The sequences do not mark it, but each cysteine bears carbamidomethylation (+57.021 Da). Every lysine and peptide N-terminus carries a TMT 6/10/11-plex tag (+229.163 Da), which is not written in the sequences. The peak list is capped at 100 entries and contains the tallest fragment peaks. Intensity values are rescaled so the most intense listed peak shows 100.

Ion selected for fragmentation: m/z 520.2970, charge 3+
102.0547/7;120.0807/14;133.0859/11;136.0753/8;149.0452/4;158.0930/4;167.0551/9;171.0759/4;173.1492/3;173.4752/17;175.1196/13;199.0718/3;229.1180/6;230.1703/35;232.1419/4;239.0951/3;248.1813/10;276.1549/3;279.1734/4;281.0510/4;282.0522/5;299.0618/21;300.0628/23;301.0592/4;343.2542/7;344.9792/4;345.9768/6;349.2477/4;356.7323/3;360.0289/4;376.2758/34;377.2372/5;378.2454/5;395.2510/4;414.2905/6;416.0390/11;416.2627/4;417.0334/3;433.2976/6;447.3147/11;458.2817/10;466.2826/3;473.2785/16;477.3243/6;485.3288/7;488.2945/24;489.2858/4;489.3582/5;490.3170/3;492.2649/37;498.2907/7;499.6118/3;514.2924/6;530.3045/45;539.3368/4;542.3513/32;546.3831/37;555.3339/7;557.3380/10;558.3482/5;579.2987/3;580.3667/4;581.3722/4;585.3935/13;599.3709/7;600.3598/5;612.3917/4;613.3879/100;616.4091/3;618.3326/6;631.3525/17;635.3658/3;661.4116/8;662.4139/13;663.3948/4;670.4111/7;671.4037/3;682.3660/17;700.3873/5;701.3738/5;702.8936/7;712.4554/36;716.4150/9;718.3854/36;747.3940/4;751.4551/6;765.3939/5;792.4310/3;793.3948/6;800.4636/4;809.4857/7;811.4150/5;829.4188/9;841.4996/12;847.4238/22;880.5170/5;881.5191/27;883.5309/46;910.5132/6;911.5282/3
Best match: LAAGAVESTGGALGR [0.99]
Modified residues: only the fixed ones
Elemental formula: C63[13C]4H116N19[15N]O22
Calculated monoisotopic mass: 1557.8678 Da
Matched intensity: 40%
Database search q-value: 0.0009
Protein: Uncharacterized protein (CHLRE_01g000900v5, A0A2K3E4Q3)
Species: Chlamydomonas reinhardtii
Measured neutral mass: 1557.869 Da
Order taken from the database: A12-L13
Fragment ions: Imm-E = 102.0547; y1-NH3 = 158.0930; y1 = 175.1196; tag ion = 230.1703; y2 = 232.1419; b1 = 343.2542; b2 = 414.2905; y4 = 416.2627; y5 = 473.2785; b3 = 485.3288; p-H2O³⁺ = 514.2924; y6 = 530.3045; b4 = 542.3513; a5 = 585.3935; b5 = 613.3879; y7 = 631.3525; b6 = 712.4554; y8 = 718.3854; y9-H2O = 829.4188; b7 = 841.4996; y9 = 847.4238; b8-H2O = 910.5132

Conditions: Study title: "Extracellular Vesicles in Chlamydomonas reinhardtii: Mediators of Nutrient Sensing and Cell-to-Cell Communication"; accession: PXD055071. In terms of species, the sample is from Chlamydomonas reinhardtii. Conditions of this sample: material: extracellular vesicles from culture medium. Proteolysis: trypsin. Instrument: Orbitrap Fusion, HCD.